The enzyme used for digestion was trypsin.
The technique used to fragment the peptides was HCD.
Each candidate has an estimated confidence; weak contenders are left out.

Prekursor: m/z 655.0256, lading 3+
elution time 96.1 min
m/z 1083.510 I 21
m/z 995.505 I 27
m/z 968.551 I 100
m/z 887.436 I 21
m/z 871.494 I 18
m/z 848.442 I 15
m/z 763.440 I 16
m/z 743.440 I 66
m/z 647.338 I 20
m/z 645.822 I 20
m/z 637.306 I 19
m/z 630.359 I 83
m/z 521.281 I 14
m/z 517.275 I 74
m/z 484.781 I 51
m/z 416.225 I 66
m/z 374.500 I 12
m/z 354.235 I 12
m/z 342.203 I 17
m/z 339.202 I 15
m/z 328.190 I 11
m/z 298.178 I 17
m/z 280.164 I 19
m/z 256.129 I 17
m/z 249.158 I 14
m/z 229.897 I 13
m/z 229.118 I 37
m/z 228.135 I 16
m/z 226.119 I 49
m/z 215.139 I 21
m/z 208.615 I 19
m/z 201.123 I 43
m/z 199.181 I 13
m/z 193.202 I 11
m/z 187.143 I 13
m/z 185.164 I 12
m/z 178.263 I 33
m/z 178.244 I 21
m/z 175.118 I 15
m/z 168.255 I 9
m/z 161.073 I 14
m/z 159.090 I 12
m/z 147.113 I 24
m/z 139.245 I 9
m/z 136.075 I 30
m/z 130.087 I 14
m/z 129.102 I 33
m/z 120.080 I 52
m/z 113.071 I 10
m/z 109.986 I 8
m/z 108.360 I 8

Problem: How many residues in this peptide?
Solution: 17 residues long.

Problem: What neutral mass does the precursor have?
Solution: 1962.055 Da, from (m/z − 1.00728) × 3.

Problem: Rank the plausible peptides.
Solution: YKDIINTFPQLITPSGR [0.99]

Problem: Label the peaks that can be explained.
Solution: 175.118 y1 | 416.225 y4 | 208.615 y4(2+) | 517.275 y5 | 630.359 y6 | 743.440 y7 | 871.494 y8 | 968.551 y9 | 484.781 y9(2+) | 848.442 b7 | 995.505 b8 | 187.143 internal-IT-28 | 201.123 internal-DI-28 | 215.139 internal-IT | 226.119 internal-PQ | 228.135 internal-IN | 229.118 internal-DI | 339.202 internal-PQL | 342.203 internal-DII | 120.080 Imm-F | 136.075 Imm-Y